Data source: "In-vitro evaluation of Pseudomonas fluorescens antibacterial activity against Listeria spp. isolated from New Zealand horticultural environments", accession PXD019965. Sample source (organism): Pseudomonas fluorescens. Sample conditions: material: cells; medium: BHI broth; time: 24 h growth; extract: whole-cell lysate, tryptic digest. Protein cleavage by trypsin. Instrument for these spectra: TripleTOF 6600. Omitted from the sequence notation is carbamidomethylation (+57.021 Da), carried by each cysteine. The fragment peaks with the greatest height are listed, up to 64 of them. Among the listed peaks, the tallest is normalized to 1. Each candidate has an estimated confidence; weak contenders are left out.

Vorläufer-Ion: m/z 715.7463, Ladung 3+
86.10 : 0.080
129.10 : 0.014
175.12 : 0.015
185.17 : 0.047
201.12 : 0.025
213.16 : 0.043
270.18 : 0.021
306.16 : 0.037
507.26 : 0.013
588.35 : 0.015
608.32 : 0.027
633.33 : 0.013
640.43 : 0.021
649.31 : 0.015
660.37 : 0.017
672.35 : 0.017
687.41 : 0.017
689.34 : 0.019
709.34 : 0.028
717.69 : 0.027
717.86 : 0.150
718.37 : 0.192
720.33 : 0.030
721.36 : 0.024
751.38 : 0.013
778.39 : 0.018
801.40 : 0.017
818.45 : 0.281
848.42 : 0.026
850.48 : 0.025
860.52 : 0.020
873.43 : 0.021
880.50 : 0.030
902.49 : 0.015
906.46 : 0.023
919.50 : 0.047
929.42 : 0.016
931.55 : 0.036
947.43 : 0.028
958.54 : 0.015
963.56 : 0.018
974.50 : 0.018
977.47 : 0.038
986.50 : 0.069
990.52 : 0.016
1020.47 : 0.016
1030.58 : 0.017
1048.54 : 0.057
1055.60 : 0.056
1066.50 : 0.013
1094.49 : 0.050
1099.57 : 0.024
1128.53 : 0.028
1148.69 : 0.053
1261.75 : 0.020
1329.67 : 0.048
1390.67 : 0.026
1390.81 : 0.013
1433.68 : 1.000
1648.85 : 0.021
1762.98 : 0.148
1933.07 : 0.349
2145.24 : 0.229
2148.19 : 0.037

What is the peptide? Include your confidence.
VLGITAEAEIGKIYVGKVER, probability 99%

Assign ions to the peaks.
1933.07 → y18
2145.24 → prec
1762.98 → y16
86.10 → immonium L/I
1148.69 → y10
185.17 → a2
213.16 → b2
850.48 → y7
270.18 → b3
1261.75 → y11
963.56 → y8
687.41 → y6
958.54 → y18-NH3++
588.35 → y5
175.12 → y1
1390.81 → y12

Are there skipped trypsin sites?
It contains 2, located after K12 and K17.